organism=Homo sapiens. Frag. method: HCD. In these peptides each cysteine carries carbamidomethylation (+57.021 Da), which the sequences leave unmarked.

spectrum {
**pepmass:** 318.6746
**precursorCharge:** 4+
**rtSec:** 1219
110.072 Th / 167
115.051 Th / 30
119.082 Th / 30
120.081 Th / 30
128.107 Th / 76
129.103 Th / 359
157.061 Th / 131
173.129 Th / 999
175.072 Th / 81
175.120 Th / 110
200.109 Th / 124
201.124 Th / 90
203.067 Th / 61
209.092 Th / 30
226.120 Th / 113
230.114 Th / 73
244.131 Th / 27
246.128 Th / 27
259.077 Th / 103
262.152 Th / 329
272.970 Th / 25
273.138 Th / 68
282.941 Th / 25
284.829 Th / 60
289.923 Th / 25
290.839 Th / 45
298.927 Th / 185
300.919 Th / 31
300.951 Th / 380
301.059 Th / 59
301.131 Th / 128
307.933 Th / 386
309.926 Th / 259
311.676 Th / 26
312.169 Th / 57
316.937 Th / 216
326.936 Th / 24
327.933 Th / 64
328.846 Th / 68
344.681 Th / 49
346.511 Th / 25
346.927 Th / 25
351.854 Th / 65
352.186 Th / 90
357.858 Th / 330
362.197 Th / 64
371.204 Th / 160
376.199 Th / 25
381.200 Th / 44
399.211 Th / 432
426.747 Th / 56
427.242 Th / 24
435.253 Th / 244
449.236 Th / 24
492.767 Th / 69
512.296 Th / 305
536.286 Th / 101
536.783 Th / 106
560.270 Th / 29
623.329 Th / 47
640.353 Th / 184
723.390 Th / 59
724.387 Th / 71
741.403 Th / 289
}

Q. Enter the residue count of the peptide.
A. Peptide length = 11 residues.

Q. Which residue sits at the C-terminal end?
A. Arginine, symbol R.

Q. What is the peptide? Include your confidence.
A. SLSDKTQLHSR
Match confidence: 99%
Close rivals: none

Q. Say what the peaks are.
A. 110.072 Imm-H; 173.129 a2; 175.072 internal SD-28; 175.120 y1; 200.109 y3^2+; 201.124 b2; 203.067 internal SD; 230.114 internal TQ; 244.131 internal DK; 262.152 y2; 311.676 y5-18^2+; 312.169 y5-17^2+; 328.846 y8^3+; 357.858 y9^3+; 362.197 y6-18^2+; 371.204 y6^2+; 381.200 y3-18; 399.211 y3; 435.253 y7^2+; 492.767 y8^2+; 512.296 y4; 536.286 y9^2+; 536.783 y9^2+ M+1; 623.329 y5-17; 640.353 y5; 723.390 y6-18; 741.403 y6

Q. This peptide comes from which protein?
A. Fermitin family homolog 3 (FERMT3, Q86UX7), residues 218 to 228.

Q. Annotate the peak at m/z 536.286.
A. That's y9^2+ at m/z 536.286, in other words the last 9 residues (SDKTQLHSR), charge 2+.

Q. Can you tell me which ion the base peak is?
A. That's a2 at m/z 173.129, in other words the first 2 residues (SL), charge 1+, minus CO.

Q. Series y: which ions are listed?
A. y1, y2, y3, y4, y5, y6, y7, y8 and y9.